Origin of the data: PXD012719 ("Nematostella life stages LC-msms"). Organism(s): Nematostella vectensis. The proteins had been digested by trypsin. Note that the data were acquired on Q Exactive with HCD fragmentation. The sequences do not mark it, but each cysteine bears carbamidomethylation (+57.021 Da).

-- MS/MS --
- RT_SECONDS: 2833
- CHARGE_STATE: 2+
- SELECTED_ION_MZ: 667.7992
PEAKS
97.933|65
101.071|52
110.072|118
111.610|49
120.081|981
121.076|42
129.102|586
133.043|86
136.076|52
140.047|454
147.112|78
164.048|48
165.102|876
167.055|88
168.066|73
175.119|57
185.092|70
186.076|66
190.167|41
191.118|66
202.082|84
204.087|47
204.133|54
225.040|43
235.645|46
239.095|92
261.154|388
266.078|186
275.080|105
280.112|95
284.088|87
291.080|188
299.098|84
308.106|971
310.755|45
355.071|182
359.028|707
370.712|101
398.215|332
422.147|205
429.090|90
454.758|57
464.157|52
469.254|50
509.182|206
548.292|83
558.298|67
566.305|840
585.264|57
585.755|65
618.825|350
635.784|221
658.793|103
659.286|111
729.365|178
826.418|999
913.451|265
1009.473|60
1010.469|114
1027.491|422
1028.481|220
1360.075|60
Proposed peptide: FCNSPYPAHGGK
Certainty: 99%
Modifications: only the fixed ones
Chemical formula: C59H83N17O17S
Calculated mass: 1333.5874 Da
Cleavages seen: 10 of 11
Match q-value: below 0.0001
Neutral mass: 1333.584 Da
Stretches of unproven order: F1-C2
Peak assignments: imm. H at 110.072; imm. F at 120.081; y1-H2O at 129.102; imm. C(cam) at 133.043; imm. Y at 136.076; y1 at 147.112; int. SP at 185.092; int. NS at 202.082; y2 at 204.133; y3 at 261.154; int. CN at 275.080; a2 at 280.112; b2 at 308.106; y4 at 398.215; b3 at 422.147; y5 at 469.254; b4 at 509.182; y6 at 566.305; y11-H2O^2 at 585.264; y11-NH3^2 at 585.755; precursor-H2O^2 at 658.793; precursor-NH3^2 at 659.286; y7 at 729.365; y8 at 826.418; y9 at 913.451; y10-H2O at 1009.473; y10-NH3 at 1010.469; y10 at 1027.491